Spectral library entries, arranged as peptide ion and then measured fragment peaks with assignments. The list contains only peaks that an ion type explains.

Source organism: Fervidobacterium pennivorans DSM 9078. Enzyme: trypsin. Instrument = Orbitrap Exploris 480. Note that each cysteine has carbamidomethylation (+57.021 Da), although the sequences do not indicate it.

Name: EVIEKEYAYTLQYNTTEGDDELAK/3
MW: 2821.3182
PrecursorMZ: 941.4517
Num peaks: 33
129.102 26 y_1-18
130.087 9 y_1-17
136.076 100 imm(Y)
147.113 26 y_1
187.144 15 internal TL-28
201.124 36 a_2
215.139 15 internal TL
218.150 19 y_2
229.119 30 b_2
242.150 19 internal LQ
243.134 13 internal IE
331.234 12 y_3
343.199 9 internal TLQ
460.277 12 y_4
575.305 15 y_5
604.798 14 b_10-18(2+)
728.384 13 b_6
747.354 47 y_7
876.396 34 y_8
891.447 15 b_7
944.477 13 b_8-18
962.484 24 b_8
977.445 51 y_9
1078.492 40 y_10
1125.552 22 b_9
1174.528 11 y_11-18
1175.516 19 y_11-17
1192.536 51 y_11
1208.587 22 b_10-18
1226.594 20 b_10
1338.582 19 y_12-17
1355.600 49 y_12
1483.658 11 y_13
Confidence: 0.90

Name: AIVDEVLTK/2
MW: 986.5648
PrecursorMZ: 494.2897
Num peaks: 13
129.102 69 y_1-18
130.087 9 y_1-17
147.113 19 y_1
157.133 100 a_2
185.129 32 b_2
248.161 13 y_2
344.145 20 internal VDE
361.246 11 y_3
457.231 6 internal IVDE
460.313 6 y_4
589.361 9 y_5
704.381 24 y_6
803.449 41 y_7
Confidence: 0.99